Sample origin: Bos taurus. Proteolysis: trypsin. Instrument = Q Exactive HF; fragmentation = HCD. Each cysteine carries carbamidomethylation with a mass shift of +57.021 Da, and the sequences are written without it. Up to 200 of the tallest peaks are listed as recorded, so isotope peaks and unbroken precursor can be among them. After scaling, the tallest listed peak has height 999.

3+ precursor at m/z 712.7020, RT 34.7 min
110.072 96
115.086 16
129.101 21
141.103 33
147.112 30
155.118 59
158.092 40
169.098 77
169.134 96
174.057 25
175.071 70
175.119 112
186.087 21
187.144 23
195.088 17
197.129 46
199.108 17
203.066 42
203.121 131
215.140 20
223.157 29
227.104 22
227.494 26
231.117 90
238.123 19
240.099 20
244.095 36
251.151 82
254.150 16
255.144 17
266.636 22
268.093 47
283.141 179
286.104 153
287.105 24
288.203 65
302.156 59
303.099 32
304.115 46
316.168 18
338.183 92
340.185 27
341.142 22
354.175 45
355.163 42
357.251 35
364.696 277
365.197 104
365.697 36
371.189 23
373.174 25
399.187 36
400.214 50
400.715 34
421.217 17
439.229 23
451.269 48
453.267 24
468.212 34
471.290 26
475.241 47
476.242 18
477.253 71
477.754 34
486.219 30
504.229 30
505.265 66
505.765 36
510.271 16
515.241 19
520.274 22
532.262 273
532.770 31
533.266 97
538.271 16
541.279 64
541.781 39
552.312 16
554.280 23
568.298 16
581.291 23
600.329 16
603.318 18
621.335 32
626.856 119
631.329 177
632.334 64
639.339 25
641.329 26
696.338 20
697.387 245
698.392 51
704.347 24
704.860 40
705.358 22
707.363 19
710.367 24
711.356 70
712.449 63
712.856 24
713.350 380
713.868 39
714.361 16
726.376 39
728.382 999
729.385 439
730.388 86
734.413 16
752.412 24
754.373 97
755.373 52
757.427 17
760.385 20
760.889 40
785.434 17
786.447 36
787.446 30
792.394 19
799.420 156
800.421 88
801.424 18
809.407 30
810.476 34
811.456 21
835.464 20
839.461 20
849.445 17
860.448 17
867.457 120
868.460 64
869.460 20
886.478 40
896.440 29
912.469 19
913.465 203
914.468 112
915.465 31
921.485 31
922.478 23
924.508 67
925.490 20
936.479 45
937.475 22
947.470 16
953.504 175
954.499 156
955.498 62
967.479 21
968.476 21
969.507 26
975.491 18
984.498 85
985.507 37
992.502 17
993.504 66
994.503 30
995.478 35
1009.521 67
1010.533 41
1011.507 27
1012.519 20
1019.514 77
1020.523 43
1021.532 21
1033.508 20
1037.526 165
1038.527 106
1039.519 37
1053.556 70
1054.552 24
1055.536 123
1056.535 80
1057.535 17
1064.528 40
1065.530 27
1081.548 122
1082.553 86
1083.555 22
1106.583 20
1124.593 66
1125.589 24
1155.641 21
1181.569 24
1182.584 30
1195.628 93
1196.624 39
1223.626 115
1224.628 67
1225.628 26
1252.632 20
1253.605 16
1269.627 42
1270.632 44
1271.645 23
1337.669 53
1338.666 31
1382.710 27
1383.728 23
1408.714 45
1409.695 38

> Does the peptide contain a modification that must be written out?
Nope.

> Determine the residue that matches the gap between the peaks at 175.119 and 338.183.
For a gap of 163.064, the match is tyrosine (Y), with residue mass 163.063.

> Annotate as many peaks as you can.
175.12	y1 +R
338.18	y2 +Y
475.24	y3 +H
238.12	y3++
532.26	y4 +G
266.64	y4++
631.33	y5 +V
316.17	y5++
728.38	y6 +P
364.70	y6++
799.42	y7 +A
400.21	y7++
913.47	y8 +N
984.50	y9 +A
1081.55	y10 +P
541.28	y10++
1269.63	y12 +ST
1382.71	y13 +L
760.39	y14++ +H
860.45	y16++ +SL
203.07	b2 +DS
304.12	b3 +T
504.23	b5 +LS
754.37	b7 +LH
867.46	b8 +L
1055.54	b10 +ST
1223.63	b12 +PA
1337.67	b13 +N
1408.71	b14 +A
704.86	b14++
158.09	y1-NH3
515.24	y4-NH3
896.44	y8-NH3
967.48	y9-NH3
1064.53	y10-NH3
532.77	y10-NH3++
286.10	b3-H2O
399.19	b4-H2O
486.22	b5-H2O
849.45	b8-H2O
936.48	b9-H2O
1037.53	b10-H2O
696.34	b14-NH3++
175.07	a2
726.38	a7
839.46	a8
1195.63	a12
141.10	int(PA-CO)
169.10	int(PA)
169.13	int(PV-CO)
186.09	int(AN)
187.14	int(TL-CO)
195.09	int(GH)
197.13	int(PV)
199.11	int(TP)
215.14	int(TL)
223.16	int(LH-CO)
251.15	int(LH)
254.15	int(PVG)
283.14	int(PAN)
354.18	int(PANA)
439.23	int(HLST)
451.27	int(LSLH)
110.07	H immonium
287.11	b3-H2O iso1
365.20	y6++ iso1
365.70	y6++ iso2
400.72	y7++ iso1
476.24	y3 iso1
533.27	y4 iso1
541.78	y10++ iso1
632.33	y5 iso1
705.36	b14++ iso1
729.39	y6 iso1
730.39	y6 iso2
755.37	b7 iso1
800.42	y7 iso1
801.42	y7 iso2
868.46	b8 iso1
869.46	b8 iso2
914.47	y8 iso1
915.47	y8 iso2
937.48	b9-H2O iso1
968.48	y9-NH3 iso1
985.51	y9 iso1
1038.53	b10-H2O iso1
1056.54	b10 iso1
1057.54	b10 iso2
1065.53	y10-NH3 iso1
1082.55	y10 iso1
1083.56	y10 iso2
1196.62	a12 iso1
1224.63	b12 iso1
1225.63	b12 iso2
1270.63	y12 iso1
1271.65	y12 iso2
1338.67	b13 iso1

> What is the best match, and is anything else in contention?
1. DSTLSLHLSTPANAPVGHYR 99%

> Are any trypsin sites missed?
No, none.

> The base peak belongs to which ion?
It is y6 at m/z 728.382: the last 6 residues (PVGHYR), charge 1+.